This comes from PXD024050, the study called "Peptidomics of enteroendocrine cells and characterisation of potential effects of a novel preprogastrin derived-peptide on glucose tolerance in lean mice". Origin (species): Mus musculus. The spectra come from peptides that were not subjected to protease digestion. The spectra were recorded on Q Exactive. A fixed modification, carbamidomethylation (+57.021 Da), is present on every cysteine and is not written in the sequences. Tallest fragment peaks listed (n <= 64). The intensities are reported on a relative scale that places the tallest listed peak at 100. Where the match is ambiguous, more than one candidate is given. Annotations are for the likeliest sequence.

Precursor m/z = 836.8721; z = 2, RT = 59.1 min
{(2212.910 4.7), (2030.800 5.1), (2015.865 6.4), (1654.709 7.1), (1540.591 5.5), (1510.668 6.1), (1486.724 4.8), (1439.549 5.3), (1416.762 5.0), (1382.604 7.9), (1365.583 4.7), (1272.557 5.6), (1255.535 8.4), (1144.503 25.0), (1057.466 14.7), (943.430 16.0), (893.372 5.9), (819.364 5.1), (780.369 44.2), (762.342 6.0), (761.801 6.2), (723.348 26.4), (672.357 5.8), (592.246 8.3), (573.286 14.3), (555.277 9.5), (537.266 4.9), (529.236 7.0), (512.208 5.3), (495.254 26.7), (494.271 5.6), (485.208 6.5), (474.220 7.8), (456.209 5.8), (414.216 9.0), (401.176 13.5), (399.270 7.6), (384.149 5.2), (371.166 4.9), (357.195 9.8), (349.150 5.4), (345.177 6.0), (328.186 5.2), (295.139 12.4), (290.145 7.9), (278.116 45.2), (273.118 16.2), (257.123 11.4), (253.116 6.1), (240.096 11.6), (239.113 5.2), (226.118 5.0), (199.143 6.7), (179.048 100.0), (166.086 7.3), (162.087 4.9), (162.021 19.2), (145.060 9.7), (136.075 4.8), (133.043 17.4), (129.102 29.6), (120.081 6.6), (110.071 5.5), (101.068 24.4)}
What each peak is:
166.086 y1+ +F
253.116 y2+ +S
495.254 y5+ +KGG
723.348 y7+ +PM
780.369 y8+ +G
943.430 y9+ +Y
1057.466 y10+ +N
1144.503 y11+ +S
1272.557 y12+ +Q
145.060 b2+ +SG
273.118 b3+ +Q
401.176 b4+ +Q
529.236 b5+ +Q
893.372 b8+ +SNY
349.150 y4-H2O+
1255.535 y12-NH3+
1382.604 y13-H2O+
1510.668 y14-H2O+
384.149 b4-NH3+
512.208 b5-NH3+
357.195 internal-PMK
414.216 internal-GPMK
120.081 immonium F
136.075 immonium Y
Shortlist:
- SGQQQSNYGPMKGGSF (firm)
Explained intensity: 39% | Bond coverage: 11 of 15 | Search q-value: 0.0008 | Neutral mass: 1671.730 Da